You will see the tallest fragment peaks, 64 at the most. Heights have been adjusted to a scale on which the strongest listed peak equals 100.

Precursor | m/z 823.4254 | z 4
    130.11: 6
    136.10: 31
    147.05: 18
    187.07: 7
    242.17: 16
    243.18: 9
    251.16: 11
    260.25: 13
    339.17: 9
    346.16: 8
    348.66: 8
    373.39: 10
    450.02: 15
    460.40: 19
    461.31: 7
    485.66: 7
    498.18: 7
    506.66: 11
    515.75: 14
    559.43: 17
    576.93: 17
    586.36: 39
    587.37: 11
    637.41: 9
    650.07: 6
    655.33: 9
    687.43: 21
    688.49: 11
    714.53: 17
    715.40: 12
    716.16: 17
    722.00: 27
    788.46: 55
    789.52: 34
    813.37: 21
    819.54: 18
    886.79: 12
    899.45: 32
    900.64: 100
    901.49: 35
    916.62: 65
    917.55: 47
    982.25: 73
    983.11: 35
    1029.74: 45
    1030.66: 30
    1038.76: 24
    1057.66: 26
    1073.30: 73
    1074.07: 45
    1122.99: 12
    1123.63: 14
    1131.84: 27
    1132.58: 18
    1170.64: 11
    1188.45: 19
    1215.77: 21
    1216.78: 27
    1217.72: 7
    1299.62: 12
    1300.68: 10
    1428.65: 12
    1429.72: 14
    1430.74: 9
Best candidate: HLQEEFDASLEEKDQYISVLQTQVSLLK, very strong, 99%
Molecular formula: C146H232N36O50; Share of listed intensity explained: 67%; Protein match: Golgin subfamily A member 4 (GOLGA4, Q13439); Residues: 205-232; Residues the ladder does not order: H1-L2, Q3-E5, F6-D7, K13-Q15
Explained peaks: y1-NH3 = 130.11 | Imm-Y = 136.10 | y1 = 147.05 | y3^2 = 187.07 | y2-H2O = 242.17 | b2 = 251.16 | y2 = 260.25 | y3 = 373.39 | y4 = 460.40 | y4 iso1 = 461.31 | b8^2 = 485.66 | y5 = 559.43 | b5 = 637.41 | b16^3 = 655.33 | y6 = 687.43 | y6 iso1 = 688.49 | b18^3 = 722.00 | y7 = 788.46 | y7 iso1 = 789.52 | b7 = 899.45 | b15^2 = 900.64 | y8 = 916.62 | y8 iso1 = 917.55 | b16^2 = 982.25 | y9 = 1029.74 | y9 iso1 = 1030.66 | b17^2 = 1038.76 | b9 = 1057.66 | b18-H2O^2 = 1073.30 | b19^2 = 1131.84 | b10 = 1170.64 | b20^2 or y21-NH3^2 = 1188.45 | y11 = 1215.77 | b11 = 1299.62 | b11 iso1 = 1300.68 | b12 = 1428.65

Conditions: Species: Homo sapiens. Sample details: strain: MDA-MB-231; material: cell lysate; treatment: plated on fibrillar type I collagen; time: 90 min on collagen; extract: anti-GFP immunoprecipitation (GFP-Trap), on-bead digest. Enzyme used for proteolysis: trypsin. Acquisition: HCD on Orbitrap Fusion. MS2 resolution: low (0.5 m/z tolerance).